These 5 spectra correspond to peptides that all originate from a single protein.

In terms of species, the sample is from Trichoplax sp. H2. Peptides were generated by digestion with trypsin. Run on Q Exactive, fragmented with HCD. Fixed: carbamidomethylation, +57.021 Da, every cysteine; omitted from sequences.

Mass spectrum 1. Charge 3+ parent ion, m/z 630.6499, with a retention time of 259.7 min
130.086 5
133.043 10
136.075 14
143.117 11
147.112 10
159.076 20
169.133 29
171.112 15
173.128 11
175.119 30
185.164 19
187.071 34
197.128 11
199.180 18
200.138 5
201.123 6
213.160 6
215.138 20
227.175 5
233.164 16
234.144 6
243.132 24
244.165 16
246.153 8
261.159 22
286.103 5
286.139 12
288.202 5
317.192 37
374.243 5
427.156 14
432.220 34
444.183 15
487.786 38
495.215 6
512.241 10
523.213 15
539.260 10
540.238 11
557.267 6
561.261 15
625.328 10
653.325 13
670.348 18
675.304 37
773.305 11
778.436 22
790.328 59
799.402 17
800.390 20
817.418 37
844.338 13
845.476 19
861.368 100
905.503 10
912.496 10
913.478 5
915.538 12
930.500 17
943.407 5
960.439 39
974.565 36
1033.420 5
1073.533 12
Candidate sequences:
  SGGNQILFLVADNEDAAR	firm, 99%
Ion assignments: [(143.117, "internal VA-CO"), (159.076, "internal AD-CO"), (171.112, "internal VA"), (175.119, "y(1)+"), (185.164, "internal LV-CO"), (187.071, "internal AD"), (199.180, "internal IL-CO"), (213.160, "internal LV"), (227.175, "internal IL"), (233.164, "internal LF-CO"), (246.153, "y(2)+"), (261.159, "internal LF"), (286.139, "internal VAD"), (317.192, "y(3)+"), (374.243, "internal ILF"), (427.156, "b(5)-NH3+"), (432.220, "y(4)+"), (444.183, "b(5)+"), (539.260, "b(6)-H2O+"), (540.238, "b(6)-NH3+"), (557.267, "b(6)+"), (561.261, "y(5)+"), (653.325, "b(7)-NH3+"), (670.348, "b(7)+"), (675.304, "y(6)+"), (773.305, "y(7)-NH3+"), (790.328, "y(7)+"), (799.402, "b(8)-H2O+"), (800.390, "b(8)-NH3+"), (817.418, "b(8)+"), (844.338, "y(8)-NH3+"), (861.368, "y(8)+"), (912.496, "b(9)-H2O+"), (913.478, "b(9)-NH3+"), (930.500, "b(9)+"), (943.407, "y(9)-NH3+"), (960.439, "y(9)+")]

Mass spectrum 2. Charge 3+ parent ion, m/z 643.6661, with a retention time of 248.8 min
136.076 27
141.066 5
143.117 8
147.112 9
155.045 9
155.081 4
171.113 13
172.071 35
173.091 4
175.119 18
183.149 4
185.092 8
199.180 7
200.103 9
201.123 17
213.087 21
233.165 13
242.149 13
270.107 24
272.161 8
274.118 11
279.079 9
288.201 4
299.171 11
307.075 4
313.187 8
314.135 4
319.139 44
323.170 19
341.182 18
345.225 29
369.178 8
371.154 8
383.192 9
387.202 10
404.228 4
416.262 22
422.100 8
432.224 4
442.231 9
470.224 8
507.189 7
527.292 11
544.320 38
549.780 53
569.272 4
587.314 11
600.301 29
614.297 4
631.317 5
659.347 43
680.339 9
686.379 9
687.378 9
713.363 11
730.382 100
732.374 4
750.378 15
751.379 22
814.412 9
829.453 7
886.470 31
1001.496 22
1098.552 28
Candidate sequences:
  GNFIQAVTPDGVADQAGLR	firm, 99%
Ion assignments: [(143.117, "internal AV-CO"), (155.045, "b(2)-NH3+"), (171.113, "internal AV"), (172.071, "b(2)+"), (175.119, "y(1)+"), (185.092, "internal PD-CO"), (200.103, "internal QA"), (201.123, "internal VT"), (213.087, "internal PD"), (242.149, "internal IQ"), (270.107, "internal PDG"), (272.161, "internal AVT"), (288.201, "y(2)+"), (299.171, "internal QAV"), (313.187, "internal IQA"), (314.135, "internal TPD"), (319.139, "b(3)+"), (345.225, "y(3)+"), (369.178, "internal PDGV"), (371.154, "internal TPDG"), (404.228, "a(4)+"), (416.262, "y(4)+"), (432.224, "b(4)+"), (527.292, "y(5)-NH3+"), (544.320, "y(5)+"), (549.780, "y(11)++"), (600.301, "y(12)++"), (614.297, "b(6)-NH3+"), (631.317, "b(6)+"), (659.347, "y(6)+"), (713.363, "b(7)-NH3+"), (730.382, "b(7)+"), (814.412, "b(8)-NH3+"), (829.453, "y(8)+"), (886.470, "y(9)+"), (1001.496, "y(10)+"), (1098.552, "y(11)+")]

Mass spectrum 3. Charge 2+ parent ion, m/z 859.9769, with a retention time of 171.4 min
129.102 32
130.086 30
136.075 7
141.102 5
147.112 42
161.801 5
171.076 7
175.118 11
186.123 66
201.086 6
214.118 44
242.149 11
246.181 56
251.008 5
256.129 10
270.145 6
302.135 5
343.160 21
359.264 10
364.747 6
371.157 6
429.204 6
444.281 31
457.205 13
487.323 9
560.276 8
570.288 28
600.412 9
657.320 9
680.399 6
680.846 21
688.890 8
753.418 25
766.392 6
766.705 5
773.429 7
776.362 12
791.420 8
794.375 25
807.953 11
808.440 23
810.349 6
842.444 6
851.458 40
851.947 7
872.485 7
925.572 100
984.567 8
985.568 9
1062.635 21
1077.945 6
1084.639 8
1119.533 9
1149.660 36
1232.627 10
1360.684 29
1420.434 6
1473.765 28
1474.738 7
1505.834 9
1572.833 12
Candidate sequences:
  NVENLSHPEVIQIVK	firm, 99%
Ion assignments: [(129.102, "y(1)-H2O+"), (130.086, "y(1)-NH3+"), (147.112, "y(1)+"), (186.123, "a(2)+"), (214.118, "b(2)+"), (242.149, "internal IQ"), (246.181, "y(2)+"), (343.160, "b(3)+"), (359.264, "y(3)+"), (457.205, "b(4)+"), (487.323, "y(4)+"), (560.276, "b(10)++"), (570.288, "b(5)+"), (600.412, "y(5)+"), (657.320, "b(6)+"), (680.399, "internal PEVIQI"), (680.846, "b(12)++"), (688.890, "y(12)++"), (753.418, "y(13)++"), (776.362, "b(7)-H2O+"), (794.375, "b(7)+"), (851.458, "parent-NH3++"), (925.572, "y(8)+"), (1062.635, "y(9)+"), (1119.533, "b(10)+"), (1149.660, "y(10)+"), (1232.627, "b(11)+"), (1360.684, "b(12)+"), (1473.765, "b(13)+"), (1505.834, "y(13)+"), (1572.833, "b(14)+")]

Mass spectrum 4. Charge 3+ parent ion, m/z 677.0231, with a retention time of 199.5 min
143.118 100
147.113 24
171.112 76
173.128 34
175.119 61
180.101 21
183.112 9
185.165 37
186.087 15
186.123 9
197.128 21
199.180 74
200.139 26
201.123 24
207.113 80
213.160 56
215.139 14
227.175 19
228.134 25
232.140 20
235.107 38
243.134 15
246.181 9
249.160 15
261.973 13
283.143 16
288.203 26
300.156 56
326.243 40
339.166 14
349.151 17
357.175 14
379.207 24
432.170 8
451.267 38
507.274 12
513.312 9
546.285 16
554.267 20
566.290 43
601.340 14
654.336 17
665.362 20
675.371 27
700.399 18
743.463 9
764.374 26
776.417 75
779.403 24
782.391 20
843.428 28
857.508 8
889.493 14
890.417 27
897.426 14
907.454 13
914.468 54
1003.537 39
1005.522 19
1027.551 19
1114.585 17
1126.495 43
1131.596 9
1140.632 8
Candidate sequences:
  AVEINGTNVQNLTTNDVVK	firm, 99%
Ion assignments: [(143.118, "a(2)+"), (147.113, "y(1)+"), (171.112, "b(2)+"), (173.128, "y(3)++"), (246.181, "y(2)+"), (300.156, "b(3)+"), (339.166, "internal EIN-H2O"), (357.175, "internal EIN"), (432.170, "internal TTND"), (566.290, "b(6)-H2O+"), (675.371, "y(6)+"), (776.417, "y(7)+"), (889.493, "y(8)+"), (1003.537, "y(9)+"), (1114.585, "y(10)-NH3+"), (1131.596, "y(10)+")]

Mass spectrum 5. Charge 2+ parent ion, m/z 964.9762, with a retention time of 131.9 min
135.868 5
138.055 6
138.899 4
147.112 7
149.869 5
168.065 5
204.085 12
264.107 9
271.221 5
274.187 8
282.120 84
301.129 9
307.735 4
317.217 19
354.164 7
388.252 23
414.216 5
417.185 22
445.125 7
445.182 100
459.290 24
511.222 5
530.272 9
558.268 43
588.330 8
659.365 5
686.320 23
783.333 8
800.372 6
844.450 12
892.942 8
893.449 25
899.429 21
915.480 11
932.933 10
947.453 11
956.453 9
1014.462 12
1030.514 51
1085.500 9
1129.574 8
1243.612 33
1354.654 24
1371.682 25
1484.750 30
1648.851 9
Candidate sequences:
  SGHYIQNVDAGGAAEAAGLK	firm, 99%
Ion assignments: [(147.112, "y(1)+"), (264.107, "b(3)-H2O+"), (282.120, "b(3)+"), (301.129, "internal HY"), (317.217, "y(3)+"), (388.252, "y(4)+"), (414.216, "y(10)-NH3++"), (417.185, "a(4)+"), (445.182, "b(4)+"), (459.290, "y(5)+"), (530.272, "a(5)+"), (558.268, "b(5)+"), (588.330, "y(6)+"), (659.365, "y(7)+"), (686.320, "b(6)+"), (783.333, "b(7)-NH3+"), (800.372, "b(7)+"), (844.450, "y(10)+"), (892.942, "y(18)++"), (899.429, "b(8)+"), (915.480, "y(11)+"), (956.453, "parent-NH3++"), (1014.462, "b(9)+"), (1030.514, "y(12)+"), (1085.500, "b(10)+"), (1129.574, "y(13)+"), (1243.612, "y(14)+"), (1354.654, "y(15)-NH3+"), (1371.682, "y(15)+"), (1484.750, "y(16)+")]

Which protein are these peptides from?
PDZ domain-containing protein (TRIADDRAFT_52081, B3RLQ2, Trichoplax adhaerens).

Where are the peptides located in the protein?
SGHYIQNVDAGGAAEAAGLK (31-50), SGGNQILFLVADNEDAAR (77-94), AVEINGTNVQNLTTNDVVK (169-187), GNFIQAVTPDGVADQAGLR (420-438), NVENLSHPEVIQIVK (450-464).

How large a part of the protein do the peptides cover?
Of the 531 residues in the protein, the peptides cover 91, or 17%.